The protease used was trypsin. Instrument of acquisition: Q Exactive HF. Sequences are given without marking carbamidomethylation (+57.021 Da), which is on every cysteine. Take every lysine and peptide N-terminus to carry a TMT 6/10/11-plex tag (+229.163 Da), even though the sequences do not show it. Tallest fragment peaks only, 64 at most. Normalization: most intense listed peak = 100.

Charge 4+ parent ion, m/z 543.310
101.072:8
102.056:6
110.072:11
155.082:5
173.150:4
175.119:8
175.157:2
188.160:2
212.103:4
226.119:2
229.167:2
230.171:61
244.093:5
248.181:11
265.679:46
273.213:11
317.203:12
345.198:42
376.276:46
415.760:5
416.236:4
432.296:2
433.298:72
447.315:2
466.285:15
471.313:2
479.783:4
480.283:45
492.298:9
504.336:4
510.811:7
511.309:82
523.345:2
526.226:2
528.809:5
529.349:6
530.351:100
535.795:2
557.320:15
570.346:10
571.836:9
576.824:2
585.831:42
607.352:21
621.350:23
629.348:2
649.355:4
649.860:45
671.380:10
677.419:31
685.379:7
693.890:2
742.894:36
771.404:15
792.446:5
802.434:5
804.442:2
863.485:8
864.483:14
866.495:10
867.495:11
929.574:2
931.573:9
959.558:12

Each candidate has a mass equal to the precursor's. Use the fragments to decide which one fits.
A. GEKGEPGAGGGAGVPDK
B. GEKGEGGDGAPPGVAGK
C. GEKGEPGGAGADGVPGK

Chosen: C (GEKGEPGGAGADGVPGK). A count of matched b and y ions gives 9 for A, 7 for B and 16 for C.

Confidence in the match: 99%
Fragment matches: 376.276 y1, 433.298 y2, 530.351 y3, 265.679 y3++, 416.236 b2, 415.760 b4++, 959.558 b5, 480.283 b5++, 528.809 b6++, 557.320 b7++, 585.831 b8++, 621.350 b9++, 649.860 b10++, 685.379 b11++, 742.894 b12++, 771.404 b13++, 576.824 b8-H2O++, 155.082 internal PG, 212.103 internal PGG, 244.093 internal GAD, 102.056 Imm-E, 230.171 whole tag